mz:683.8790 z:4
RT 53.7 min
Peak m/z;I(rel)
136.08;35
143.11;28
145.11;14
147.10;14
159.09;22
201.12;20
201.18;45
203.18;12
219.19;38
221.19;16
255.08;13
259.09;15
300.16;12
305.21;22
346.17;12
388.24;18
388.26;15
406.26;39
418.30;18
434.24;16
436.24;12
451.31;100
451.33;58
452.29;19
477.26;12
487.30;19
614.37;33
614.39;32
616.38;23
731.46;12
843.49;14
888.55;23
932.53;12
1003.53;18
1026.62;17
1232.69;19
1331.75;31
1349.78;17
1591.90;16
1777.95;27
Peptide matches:
1. (+304.21)-TPLPEALHSVLEEGIDLYK(+304.21) (99%)
PTMs: an iTRAQ 8-plex tag on the N-terminus and an iTRAQ 8-plex tag on K19
Error: -14.2 ppm
Intensity explained: 44%
Backbone bonds with an ion: 9 of 18
Observed mass: 2731.487 Da
Fragment ions:
136.08 imm. Y
300.16 internal EGI
305.21 tag ion
406.26 b1
451.31 y1
614.39 y2
616.38 b3
1003.53 b16^2
1026.62 b7
1232.69 b9-H2O
1331.75 b10-H2O
1349.78 b10
1591.90 b12
1777.95 b14

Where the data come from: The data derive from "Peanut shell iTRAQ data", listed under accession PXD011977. Taxon: Arachis hypogaea. Sample conditions: run type: fraction series; material: shell; extract: high-pH reversed-phase peptide fraction; itraq channels: mixed treatment conditions. The protease here was trypsin. The measurements were made on TripleTOF 5600.